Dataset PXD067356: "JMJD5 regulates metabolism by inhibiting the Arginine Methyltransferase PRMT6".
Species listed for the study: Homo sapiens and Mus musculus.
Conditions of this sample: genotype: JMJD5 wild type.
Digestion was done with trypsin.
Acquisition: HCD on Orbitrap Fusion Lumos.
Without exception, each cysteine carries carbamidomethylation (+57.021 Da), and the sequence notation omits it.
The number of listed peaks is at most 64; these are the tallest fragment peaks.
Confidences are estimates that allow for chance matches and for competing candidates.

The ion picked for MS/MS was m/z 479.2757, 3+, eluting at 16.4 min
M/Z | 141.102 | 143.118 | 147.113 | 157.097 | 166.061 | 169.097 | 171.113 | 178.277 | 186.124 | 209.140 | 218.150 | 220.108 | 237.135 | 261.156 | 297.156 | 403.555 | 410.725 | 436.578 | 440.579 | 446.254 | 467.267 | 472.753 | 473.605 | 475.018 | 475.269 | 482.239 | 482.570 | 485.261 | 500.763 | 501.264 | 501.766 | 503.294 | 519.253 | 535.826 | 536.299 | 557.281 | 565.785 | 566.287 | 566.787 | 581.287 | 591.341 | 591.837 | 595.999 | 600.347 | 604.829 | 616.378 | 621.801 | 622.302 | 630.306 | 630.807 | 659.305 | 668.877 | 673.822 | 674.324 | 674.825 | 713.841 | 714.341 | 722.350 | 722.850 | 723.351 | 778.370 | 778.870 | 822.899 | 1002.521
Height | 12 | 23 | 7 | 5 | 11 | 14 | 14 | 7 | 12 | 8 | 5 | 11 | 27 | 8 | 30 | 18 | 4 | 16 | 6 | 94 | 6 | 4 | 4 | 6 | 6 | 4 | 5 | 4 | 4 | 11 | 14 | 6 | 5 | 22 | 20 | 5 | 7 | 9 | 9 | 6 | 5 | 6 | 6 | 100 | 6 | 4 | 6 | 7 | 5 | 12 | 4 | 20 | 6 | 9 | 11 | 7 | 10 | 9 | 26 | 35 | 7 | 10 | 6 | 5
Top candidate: VHEARAGVLAERK, probability 99%
Mods: none; Formula: C61H106N22O18; Precursor mass error: -0.2 ppm; Share of listed intensity explained: 39%; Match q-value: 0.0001; Protein: Small ribosomal subunit protein mS26 (MRPS26, Q9BYN8); Neutral mass: 1434.805 Da; Stretches of unproven order: A4-V8, A10-R12
Fragment assignments: 600.347: y11++, 446.254: y12+++, 237.135: b2, 535.826: y10++, 668.877: y12++, 209.140: a2, 147.113: y1, 591.837: y11-NH3++, 503.294: y4, 467.267: b9++, 591.341: y11-H2O++, 410.725: b8++, 616.378: y5, 473.605: precursor-NH3+++